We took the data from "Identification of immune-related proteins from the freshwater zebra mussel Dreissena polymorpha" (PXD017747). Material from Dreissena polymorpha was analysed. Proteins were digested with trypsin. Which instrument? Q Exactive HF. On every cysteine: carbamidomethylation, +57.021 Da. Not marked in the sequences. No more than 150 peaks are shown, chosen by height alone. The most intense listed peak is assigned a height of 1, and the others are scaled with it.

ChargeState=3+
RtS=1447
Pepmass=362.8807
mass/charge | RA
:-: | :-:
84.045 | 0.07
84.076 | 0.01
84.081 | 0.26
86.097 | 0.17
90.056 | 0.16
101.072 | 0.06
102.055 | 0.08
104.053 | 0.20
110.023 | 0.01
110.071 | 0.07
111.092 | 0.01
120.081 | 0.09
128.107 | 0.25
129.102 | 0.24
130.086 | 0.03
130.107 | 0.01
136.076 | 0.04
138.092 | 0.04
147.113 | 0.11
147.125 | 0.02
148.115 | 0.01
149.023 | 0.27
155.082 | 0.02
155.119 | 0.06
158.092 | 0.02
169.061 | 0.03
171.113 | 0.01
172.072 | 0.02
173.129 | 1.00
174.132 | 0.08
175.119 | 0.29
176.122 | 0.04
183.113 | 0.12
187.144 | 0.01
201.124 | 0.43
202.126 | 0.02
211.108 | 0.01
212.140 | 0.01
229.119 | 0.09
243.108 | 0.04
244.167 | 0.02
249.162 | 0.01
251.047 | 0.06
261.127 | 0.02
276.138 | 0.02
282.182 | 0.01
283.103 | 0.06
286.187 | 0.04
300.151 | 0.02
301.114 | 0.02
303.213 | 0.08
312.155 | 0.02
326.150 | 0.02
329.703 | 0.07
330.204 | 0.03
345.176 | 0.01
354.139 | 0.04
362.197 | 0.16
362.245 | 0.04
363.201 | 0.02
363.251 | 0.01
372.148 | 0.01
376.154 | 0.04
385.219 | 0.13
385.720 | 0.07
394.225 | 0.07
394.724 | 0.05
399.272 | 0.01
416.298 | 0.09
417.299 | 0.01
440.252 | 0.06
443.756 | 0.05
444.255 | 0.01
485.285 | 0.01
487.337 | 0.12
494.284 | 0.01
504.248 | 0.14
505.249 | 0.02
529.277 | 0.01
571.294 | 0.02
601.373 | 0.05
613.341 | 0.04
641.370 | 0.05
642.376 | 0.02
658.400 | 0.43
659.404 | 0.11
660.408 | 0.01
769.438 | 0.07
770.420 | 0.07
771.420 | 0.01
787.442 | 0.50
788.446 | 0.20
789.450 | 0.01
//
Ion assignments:
Imm-E-H2O	84.045
Imm-K-NH3	84.081
Imm-L/I	86.097
Imm-E	102.055
y1-NH3	158.092
GN internal	172.072
a2	173.129
a2 isotope	174.132
y1	175.119
y1 isotope	176.122
b2-H2O	183.113
b2	201.124
b2 isotope	202.126
VE-H2O internal	211.108
VE internal	229.119
GNA internal	243.108
y4 2+	244.167
b3-H2O	282.182
EGN-H2O internal	283.103
y2-NH3	286.187
EGN internal	301.114
y2	303.213
y6 2+	329.703
y6 2+ isotope	330.204
y7-H2O 2+	385.219
y7-H2O 2+ isotope	385.720
y7 2+	394.225
y7 2+ isotope	394.724
y3-NH3	399.272
y3	416.298
y3 isotope	417.299
y8 2+	443.756
y8 2+ isotope	444.255
y4	487.337
y9 2+	494.284
y5	601.373
y6-NH3	641.370
y6-NH3 isotope	642.376
y6	658.400
y6 isotope	659.404
y6 2nd isotope	660.408
y7-H2O	769.438
y7-NH3	770.420
y7-NH3 isotope	771.420
y7	787.442
y7 isotope	788.446
y7 2nd isotope	789.450
Possible sequences:
1. VTVEGNALKR (0.99)
Mods: none | Formula: C46H83N15O15 | Matched intensity: 67% | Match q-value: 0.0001 | Neutral mass: 1085.620 Da